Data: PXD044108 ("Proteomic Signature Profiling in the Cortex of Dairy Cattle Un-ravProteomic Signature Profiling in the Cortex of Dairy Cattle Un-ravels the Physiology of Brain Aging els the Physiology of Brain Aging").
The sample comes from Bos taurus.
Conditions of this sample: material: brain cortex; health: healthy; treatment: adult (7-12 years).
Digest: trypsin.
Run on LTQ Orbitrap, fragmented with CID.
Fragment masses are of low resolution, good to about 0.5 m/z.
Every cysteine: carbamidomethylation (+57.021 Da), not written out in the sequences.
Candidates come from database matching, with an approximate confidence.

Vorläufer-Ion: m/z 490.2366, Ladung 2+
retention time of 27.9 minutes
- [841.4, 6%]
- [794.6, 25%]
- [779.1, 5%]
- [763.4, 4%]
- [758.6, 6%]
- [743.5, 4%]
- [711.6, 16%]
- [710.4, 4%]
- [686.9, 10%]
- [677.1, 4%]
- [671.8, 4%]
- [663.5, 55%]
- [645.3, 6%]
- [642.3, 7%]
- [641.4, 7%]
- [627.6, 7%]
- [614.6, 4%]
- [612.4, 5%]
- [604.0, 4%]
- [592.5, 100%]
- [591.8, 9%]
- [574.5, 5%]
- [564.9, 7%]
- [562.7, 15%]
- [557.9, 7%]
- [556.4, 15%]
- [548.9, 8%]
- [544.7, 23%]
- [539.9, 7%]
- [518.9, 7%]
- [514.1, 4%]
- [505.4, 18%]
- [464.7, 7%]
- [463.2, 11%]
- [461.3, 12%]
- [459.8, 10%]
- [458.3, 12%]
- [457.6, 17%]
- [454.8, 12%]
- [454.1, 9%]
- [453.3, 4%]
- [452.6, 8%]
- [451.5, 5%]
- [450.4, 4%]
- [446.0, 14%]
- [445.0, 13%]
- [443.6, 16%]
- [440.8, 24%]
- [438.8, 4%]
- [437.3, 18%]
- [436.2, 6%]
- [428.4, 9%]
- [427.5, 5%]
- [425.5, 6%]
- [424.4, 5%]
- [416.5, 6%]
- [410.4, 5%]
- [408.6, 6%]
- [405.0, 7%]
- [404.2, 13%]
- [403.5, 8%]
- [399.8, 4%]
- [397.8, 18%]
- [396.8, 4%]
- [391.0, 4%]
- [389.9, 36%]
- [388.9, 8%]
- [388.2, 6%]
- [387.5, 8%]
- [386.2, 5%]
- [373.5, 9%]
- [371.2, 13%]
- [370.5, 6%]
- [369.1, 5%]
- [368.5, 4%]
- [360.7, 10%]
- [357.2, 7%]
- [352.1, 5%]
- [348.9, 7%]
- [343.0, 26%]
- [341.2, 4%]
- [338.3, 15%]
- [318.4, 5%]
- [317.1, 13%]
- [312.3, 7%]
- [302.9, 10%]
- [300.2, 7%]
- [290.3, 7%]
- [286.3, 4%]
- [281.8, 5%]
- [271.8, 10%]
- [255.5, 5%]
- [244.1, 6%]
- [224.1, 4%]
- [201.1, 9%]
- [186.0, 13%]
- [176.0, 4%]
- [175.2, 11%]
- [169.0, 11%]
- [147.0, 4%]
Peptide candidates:
1. ANMASTTQR: 0.99
Modifications: none; Molecular formula: C37H66N14O15S; Theoretical neutral mass: 978.4553 Da; Precursor mass error: +3.4 ppm; Intensity explained: 32%; Bond coverage: 7 of 8; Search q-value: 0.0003; Species: Bos taurus; Precursor neutral mass: 978.459 Da
Fragment ions: y1 (175.2), y3 (404.2), y4 (505.4), y5 (592.5), y6 (663.5), y7 (794.6), y7²⁺ (397.8), y8²⁺ (454.8), b2 (186.0), b3 (317.1), b4 (388.2), b2-NH3 (169.0), b3-NH3 (300.2), b4-NH3 (371.2), b5-NH3 (458.3)